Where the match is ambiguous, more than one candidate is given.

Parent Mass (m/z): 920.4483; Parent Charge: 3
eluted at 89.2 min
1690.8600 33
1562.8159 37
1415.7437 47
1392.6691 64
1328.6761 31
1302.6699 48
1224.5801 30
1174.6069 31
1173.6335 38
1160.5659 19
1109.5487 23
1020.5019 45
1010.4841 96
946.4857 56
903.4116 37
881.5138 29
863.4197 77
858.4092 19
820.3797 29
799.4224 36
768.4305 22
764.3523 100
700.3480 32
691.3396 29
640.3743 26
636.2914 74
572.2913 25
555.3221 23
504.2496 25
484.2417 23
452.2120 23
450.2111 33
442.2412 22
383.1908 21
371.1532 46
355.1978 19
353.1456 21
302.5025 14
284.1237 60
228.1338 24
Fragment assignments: [(450.21, "y3+ +M[Oxidation]QR"), (636.29, "y4+ +W"), (764.35, "y5+ +Q"), (863.42, "y6+ +V"), (1010.48, "y7+ +F"), (1109.55, "y8+ +V"), (1224.58, "y9+ +D"), (1392.67, "y11+ +PA"), (572.29, "y4-CH4SO+"), (700.35, "y5-CH4SO+"), (799.42, "y6-CH4SO+"), (946.49, "y7-CH4SO+"), (1328.68, "y11-CH4SO+"), (371.15, "b4-H2O+"), (484.24, "b5-H2O+"), (284.12, "internal-PAD"), (383.19, "internal-PADV")]
Peptide call: ESATITC[Carbamidomethyl]LVTGFSPADVFVQWM[Oxidation]QR
Match probability: 90%
Molecular formula: C122H187N31O38S2
Share of listed intensity explained: 56%
Bonds covered: 8 of 23
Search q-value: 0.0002
Order not shown by the fragments: E1-S13, P14-A15, M22-R24

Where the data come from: Taxon: Homo sapiens. Conditions of this sample: material: depleted plasma; treatment: adalimumab; clinical group: axial spondyloarthritis, responder. The protein sample was treated with trypsin for digestion. Source instrument: Q Exactive HF.